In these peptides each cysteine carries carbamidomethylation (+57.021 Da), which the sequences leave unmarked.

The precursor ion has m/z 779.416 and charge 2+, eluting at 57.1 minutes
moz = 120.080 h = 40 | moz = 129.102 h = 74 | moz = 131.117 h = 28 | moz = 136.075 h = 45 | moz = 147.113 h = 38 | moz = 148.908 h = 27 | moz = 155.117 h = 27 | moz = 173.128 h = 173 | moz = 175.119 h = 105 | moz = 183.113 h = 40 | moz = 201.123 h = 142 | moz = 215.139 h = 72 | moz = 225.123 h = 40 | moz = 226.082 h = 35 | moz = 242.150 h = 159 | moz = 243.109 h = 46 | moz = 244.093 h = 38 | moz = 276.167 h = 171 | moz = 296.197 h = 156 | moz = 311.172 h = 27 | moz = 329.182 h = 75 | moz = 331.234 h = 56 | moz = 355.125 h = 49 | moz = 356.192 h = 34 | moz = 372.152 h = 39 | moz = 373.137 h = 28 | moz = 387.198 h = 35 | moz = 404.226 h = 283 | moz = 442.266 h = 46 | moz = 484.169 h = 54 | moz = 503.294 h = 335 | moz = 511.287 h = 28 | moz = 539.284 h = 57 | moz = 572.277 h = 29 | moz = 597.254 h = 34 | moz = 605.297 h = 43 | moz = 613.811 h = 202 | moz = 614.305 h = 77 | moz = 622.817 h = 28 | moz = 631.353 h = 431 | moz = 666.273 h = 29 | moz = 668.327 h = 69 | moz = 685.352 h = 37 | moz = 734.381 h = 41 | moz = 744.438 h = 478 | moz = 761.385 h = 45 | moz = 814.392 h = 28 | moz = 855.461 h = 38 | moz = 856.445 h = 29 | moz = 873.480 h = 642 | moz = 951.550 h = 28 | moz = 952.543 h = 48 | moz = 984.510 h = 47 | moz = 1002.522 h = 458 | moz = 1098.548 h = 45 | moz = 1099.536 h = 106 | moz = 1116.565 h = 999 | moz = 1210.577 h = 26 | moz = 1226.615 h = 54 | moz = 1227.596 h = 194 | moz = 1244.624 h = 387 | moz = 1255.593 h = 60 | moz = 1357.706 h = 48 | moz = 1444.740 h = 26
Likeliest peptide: LSIQNEELQVQTR [firm, 99%]
Monoisotopic mass: 1556.8158 Da; Share of listed intensity explained: 88%; Bonds covered: 12 of 12; Protein match: AB hydrolase-1 domain-containing protein (KIW84_022624, A0A9D5BB88); Species: Pisum sativum; Observed mass: 1556.817 Da; Order not fixed by the main ion series: none
Fragment annotation: a2 173.128; y1 175.119; b2-H2O 183.113; b2 201.123; internal NE-H2O 226.082; internal IQ 242.150; internal QN 243.109; internal NE 244.093; y2 276.167; b3-H2O 296.197; internal SIQ-H2O 311.172; internal SIQ 329.182; internal NEE-H2O 355.125; internal IQN 356.192; internal QNE 372.152; internal NEE 373.137; y3-NH3 387.198; y3 404.226; b4 442.266; y4 503.294; b5-NH3 539.284; y10-H2O++ 613.811; y10-NH3++ 614.305; y10++ 622.817; y5 631.353; b6-NH3 668.327; b6 685.352; y6 744.438; b7 814.392; y7-H2O 855.461; y7-NH3 856.445; y7 873.480; y8-H2O 984.510; y8 1002.522; y9-H2O 1098.548; y9-NH3 1099.536; y9 1116.565; y10-H2O 1226.615; y10-NH3 1227.596; y10 1244.624; y11 1357.706; y12 1444.740

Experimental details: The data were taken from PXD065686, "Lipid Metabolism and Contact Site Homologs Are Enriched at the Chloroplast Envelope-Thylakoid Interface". In terms of species, the sample is from Lathyrus oleraceus. Conditions of this sample: material: chloroplast membrane fraction; extract: sucrose gradient membrane fraction, in-gel tryptic digest. The protease here was trypsin. Source instrument: Orbitrap Eclipse.